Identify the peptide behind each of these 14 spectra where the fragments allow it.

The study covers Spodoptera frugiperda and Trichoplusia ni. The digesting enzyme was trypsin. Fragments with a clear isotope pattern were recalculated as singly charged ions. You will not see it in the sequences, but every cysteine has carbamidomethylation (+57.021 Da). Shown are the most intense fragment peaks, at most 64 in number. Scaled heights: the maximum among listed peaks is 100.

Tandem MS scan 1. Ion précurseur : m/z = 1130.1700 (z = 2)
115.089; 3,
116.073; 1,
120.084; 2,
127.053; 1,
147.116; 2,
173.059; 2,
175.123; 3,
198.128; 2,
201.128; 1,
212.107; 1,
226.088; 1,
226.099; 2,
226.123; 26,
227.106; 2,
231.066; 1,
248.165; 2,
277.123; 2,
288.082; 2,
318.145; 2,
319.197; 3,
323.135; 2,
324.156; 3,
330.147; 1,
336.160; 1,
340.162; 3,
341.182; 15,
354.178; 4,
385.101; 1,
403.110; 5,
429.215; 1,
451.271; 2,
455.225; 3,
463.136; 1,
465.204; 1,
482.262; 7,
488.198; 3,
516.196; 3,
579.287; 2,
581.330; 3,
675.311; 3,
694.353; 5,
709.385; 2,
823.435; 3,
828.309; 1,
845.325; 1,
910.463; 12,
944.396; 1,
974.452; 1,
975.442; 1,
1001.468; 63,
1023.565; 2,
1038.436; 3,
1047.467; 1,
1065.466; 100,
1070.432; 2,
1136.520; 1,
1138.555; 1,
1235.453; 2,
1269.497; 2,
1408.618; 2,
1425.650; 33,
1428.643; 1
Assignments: b3 +[Gln->pyro-Glu]-QKT 341.182, b3-NH3 324.156, F immonium 120.084
Interpretation: [Gln->pyro-Glu]-QKTPRPNASPVPTIIKLFLR (weak)

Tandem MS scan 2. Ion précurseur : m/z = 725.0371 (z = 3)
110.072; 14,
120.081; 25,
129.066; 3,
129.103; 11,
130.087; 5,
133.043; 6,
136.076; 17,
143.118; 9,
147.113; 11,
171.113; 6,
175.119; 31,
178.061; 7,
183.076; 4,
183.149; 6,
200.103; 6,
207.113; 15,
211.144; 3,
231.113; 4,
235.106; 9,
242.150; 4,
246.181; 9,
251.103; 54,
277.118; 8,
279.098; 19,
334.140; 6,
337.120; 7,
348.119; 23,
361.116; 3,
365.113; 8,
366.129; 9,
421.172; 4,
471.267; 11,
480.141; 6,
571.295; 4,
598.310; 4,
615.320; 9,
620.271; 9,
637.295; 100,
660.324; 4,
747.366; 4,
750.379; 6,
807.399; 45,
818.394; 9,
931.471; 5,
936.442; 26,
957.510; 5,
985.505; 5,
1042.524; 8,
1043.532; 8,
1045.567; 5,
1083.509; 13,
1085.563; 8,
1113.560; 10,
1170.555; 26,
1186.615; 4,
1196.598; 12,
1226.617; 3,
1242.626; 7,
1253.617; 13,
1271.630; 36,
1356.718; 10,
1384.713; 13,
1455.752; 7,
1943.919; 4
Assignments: no assignments
Interpretation: unknown

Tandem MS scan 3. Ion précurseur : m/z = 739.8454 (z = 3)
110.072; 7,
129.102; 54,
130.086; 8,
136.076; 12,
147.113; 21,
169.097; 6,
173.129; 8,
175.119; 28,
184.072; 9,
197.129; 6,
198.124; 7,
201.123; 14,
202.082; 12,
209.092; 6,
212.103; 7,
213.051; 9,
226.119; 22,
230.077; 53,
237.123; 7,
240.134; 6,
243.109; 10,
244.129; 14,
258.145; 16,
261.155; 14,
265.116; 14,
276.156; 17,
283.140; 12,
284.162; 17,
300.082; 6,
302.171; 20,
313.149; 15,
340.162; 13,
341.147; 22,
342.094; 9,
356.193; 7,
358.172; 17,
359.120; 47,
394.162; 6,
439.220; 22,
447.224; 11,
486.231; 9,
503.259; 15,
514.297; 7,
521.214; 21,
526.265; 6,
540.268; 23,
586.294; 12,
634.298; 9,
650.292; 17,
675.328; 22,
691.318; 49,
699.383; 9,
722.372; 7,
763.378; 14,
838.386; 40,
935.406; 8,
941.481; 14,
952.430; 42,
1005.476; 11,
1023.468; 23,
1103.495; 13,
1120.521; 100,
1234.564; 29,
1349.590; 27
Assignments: no assignments
Interpretation: no peptide assigned

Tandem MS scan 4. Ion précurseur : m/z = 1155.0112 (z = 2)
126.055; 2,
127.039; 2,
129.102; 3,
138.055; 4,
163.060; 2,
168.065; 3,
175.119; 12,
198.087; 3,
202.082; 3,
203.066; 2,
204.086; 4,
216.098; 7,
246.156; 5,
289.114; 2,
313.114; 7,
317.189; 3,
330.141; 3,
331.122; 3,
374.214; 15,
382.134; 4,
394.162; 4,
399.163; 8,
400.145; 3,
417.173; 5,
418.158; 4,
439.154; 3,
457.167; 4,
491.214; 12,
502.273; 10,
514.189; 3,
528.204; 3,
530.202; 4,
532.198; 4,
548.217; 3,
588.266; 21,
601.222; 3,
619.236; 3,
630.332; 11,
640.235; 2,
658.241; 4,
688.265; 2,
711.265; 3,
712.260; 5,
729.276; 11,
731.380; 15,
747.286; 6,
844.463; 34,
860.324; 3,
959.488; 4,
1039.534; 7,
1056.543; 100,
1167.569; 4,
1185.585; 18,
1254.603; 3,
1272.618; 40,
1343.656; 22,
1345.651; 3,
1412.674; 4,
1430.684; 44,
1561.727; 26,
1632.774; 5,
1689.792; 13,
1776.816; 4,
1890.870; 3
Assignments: no assignments
Interpretation: no reliable match

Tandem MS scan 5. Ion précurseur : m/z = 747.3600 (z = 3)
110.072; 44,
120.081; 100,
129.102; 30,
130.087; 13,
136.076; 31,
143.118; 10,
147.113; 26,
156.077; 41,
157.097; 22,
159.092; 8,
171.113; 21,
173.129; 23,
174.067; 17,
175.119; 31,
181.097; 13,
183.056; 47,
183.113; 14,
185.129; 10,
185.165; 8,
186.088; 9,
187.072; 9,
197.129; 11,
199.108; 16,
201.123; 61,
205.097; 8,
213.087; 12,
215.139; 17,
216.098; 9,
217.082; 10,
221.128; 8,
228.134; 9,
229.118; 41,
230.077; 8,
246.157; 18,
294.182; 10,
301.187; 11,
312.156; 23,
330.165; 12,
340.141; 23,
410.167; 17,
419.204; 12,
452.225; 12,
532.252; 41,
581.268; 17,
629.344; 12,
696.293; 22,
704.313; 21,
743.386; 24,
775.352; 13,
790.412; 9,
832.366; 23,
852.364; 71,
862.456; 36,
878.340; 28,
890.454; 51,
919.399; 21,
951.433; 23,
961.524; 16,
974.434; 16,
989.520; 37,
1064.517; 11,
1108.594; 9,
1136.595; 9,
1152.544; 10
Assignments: no assignments
Interpretation: no confident match

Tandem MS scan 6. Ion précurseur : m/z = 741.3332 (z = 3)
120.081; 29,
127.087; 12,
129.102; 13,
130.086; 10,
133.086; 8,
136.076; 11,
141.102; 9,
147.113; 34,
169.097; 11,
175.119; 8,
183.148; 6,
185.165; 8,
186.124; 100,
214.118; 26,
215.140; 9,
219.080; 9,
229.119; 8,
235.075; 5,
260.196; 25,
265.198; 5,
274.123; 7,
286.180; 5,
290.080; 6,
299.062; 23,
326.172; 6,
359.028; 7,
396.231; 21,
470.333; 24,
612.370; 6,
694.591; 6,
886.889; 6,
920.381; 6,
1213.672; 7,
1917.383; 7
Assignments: no assignments
Interpretation: none found

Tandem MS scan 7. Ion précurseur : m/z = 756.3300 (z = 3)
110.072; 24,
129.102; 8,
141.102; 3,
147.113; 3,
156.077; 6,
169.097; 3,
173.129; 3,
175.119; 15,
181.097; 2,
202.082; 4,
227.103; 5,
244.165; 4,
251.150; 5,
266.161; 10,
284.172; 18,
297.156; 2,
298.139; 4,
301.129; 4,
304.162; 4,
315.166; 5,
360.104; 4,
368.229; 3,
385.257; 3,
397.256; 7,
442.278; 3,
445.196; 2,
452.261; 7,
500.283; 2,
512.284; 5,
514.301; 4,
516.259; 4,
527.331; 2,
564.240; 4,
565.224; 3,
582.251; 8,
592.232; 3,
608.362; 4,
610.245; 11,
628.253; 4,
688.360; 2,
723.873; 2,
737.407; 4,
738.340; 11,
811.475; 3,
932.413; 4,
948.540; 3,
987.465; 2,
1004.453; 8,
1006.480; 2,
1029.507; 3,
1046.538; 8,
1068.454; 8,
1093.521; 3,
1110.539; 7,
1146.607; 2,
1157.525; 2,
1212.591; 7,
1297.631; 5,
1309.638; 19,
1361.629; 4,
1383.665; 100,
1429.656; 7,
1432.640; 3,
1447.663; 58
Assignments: y1 +R 175.119, y6 738.340, b11 1004.453, y21-H2O++ 1068.454, a3 244.165, H immonium 110.072
Interpretation: LGTSSTLGDGDEHGSDM[Oxidation]SEISR (very weak); SSSSEHDESEEDFLRLDER (very weak)
Different peptides fit this precursor.

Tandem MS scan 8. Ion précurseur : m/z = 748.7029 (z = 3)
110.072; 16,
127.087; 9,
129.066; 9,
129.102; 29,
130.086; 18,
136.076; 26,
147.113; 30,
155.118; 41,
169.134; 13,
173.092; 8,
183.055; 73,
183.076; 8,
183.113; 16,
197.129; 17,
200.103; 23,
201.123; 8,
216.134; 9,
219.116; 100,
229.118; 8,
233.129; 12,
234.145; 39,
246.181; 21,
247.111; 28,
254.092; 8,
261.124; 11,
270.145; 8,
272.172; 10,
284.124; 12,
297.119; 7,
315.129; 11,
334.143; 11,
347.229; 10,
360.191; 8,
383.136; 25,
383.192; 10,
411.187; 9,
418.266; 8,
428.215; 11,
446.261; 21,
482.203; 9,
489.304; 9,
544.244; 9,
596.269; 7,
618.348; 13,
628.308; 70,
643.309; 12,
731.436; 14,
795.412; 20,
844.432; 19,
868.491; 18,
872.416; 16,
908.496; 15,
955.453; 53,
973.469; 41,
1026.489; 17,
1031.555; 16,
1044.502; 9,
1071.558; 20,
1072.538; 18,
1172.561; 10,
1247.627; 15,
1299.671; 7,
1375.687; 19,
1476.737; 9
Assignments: y1 +K 147.113, y2 +V 246.181, y3 +T 347.229, y4 +A 418.266, y5 +A 489.304, b2 +VM[Oxidation] 247.111, b3 +S 334.143, y1-H2O 129.102, y1-NH3 130.086, y4-NH3++ 201.123, b2-CH4SO 183.113, b3-CH4SO 270.145, a2 219.116, internal ADQ 315.129
Interpretation: VM[Oxidation]SARAAQQAAADQEPNAATVK (moderate)

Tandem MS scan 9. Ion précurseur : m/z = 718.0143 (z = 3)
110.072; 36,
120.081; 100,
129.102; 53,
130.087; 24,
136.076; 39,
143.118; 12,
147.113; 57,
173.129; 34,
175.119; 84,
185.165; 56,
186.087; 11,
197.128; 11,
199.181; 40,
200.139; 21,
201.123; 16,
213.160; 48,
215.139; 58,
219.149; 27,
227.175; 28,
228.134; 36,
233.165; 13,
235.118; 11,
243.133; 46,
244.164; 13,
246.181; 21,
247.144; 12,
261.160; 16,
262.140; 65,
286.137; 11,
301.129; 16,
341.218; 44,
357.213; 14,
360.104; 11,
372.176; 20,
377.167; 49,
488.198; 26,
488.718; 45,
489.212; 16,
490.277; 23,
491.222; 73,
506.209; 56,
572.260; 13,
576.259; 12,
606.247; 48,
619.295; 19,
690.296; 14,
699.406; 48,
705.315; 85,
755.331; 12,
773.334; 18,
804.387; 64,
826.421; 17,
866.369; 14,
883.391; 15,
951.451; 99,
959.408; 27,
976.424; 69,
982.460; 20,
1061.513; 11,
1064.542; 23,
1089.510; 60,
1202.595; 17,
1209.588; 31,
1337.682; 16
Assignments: no assignments
Interpretation: none found

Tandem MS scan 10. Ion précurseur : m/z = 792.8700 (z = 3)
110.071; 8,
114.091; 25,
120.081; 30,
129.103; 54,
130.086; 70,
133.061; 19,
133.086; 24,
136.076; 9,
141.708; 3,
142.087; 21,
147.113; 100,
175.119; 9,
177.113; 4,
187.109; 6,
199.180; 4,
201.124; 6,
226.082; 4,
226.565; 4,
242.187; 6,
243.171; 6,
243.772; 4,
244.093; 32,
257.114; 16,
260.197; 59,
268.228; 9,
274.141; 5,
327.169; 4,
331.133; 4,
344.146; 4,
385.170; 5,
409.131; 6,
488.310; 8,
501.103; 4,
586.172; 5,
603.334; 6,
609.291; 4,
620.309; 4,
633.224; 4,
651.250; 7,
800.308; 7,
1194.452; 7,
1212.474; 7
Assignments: no assignments
Interpretation: no peptide assigned

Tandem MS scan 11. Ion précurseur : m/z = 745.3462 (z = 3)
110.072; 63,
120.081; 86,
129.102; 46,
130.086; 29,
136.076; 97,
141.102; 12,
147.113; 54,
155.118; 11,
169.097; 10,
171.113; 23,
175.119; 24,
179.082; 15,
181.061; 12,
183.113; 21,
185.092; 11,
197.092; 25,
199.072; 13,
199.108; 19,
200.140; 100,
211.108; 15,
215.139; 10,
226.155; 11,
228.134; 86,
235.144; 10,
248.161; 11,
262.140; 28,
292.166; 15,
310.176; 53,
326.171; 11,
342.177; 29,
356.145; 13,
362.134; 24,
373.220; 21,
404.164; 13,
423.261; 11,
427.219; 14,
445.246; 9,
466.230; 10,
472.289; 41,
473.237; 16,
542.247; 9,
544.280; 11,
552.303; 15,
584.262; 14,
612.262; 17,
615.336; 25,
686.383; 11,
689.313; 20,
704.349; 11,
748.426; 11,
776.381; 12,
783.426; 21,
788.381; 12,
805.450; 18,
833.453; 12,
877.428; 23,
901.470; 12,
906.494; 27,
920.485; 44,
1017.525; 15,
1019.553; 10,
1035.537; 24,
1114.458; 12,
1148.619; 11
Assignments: no assignments
Interpretation: no reliable match

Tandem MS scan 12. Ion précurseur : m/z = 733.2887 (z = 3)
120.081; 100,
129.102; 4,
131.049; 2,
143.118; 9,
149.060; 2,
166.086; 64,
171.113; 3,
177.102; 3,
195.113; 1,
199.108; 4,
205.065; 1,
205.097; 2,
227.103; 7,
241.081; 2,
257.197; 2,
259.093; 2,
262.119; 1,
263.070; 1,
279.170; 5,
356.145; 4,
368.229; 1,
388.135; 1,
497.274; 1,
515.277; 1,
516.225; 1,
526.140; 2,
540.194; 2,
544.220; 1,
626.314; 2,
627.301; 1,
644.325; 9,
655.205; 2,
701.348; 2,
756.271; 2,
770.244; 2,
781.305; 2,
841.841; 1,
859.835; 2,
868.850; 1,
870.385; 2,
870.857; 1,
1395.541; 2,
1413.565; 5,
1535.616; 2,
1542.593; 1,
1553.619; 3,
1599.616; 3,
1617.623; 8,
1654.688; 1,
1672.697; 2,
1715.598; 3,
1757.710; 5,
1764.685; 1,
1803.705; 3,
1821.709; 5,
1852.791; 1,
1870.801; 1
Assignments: no assignments
Interpretation: none found

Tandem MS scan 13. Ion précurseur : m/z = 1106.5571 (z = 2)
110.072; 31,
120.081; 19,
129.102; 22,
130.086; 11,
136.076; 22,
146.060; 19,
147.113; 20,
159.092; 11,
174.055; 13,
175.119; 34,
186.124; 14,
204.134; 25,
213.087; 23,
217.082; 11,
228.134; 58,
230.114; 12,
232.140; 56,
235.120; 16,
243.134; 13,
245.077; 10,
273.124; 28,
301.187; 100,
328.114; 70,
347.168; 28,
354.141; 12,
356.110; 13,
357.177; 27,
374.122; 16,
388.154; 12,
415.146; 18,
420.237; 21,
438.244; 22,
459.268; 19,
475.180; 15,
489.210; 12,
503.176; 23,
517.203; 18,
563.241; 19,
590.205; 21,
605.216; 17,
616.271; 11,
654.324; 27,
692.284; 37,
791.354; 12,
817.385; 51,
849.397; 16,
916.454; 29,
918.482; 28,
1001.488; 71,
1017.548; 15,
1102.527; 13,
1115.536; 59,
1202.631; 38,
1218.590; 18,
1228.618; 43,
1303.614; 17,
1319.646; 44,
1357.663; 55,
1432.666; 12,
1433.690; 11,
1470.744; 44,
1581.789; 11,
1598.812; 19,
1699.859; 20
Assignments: no assignments
Interpretation: no confident match

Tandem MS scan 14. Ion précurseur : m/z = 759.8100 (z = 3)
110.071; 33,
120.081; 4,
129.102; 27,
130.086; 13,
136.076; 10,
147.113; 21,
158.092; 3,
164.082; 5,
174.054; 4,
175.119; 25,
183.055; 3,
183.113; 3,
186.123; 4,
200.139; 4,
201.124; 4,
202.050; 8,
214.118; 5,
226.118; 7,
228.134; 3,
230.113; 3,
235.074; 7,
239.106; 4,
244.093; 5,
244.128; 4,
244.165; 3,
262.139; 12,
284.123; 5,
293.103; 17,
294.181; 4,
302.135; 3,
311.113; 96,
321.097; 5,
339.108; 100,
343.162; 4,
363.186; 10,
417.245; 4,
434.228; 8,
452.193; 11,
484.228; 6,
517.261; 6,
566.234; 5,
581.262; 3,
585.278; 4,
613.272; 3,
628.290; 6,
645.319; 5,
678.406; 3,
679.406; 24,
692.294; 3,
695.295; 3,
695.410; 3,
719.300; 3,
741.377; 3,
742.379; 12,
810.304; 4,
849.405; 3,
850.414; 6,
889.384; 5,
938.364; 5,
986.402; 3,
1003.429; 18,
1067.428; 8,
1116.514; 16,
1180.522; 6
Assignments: no assignments
Interpretation: none found